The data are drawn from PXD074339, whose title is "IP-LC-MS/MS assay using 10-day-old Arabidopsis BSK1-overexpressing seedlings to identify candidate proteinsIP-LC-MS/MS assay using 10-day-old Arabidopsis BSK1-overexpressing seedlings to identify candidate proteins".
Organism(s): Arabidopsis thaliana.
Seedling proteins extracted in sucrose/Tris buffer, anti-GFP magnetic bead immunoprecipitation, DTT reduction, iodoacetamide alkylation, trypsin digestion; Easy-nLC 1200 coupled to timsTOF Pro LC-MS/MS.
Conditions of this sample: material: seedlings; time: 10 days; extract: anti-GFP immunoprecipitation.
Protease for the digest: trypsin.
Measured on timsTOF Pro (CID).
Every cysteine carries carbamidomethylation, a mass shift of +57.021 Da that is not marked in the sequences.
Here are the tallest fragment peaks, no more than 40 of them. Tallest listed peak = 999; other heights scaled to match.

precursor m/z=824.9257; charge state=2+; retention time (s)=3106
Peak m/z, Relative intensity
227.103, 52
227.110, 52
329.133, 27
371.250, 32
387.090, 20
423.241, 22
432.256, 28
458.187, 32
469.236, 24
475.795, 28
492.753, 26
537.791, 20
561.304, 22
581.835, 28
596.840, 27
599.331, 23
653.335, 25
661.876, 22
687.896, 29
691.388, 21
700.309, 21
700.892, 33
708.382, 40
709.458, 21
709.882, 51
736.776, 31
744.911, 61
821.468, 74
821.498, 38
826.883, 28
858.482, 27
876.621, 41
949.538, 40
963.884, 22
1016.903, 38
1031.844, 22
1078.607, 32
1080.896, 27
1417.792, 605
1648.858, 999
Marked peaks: 432.256 [y4], 561.304 [y5 +E], 708.382 [y6 +F], 821.468 [y7 +L], 949.538 [y8 +K], 1078.607 [y9 +E], 1417.792 [y12 +PEI], 744.911 [y13++ +A], 329.133 [b3 +CAP], 700.309 [b6 +EIE], 700.892 [y12-NH3++], 1648.858 [parent], 469.236 [internal PEIE]
Matches: {"CAPEIEKLFESVAR": "99%"}
Modified residues: only the fixed ones; Formula: C72H117N19O23S; Mass error: +4.7 ppm; Backbone bonds with an ion: 9 of 13; Stretches of unproven order: E4-I5, S11-R14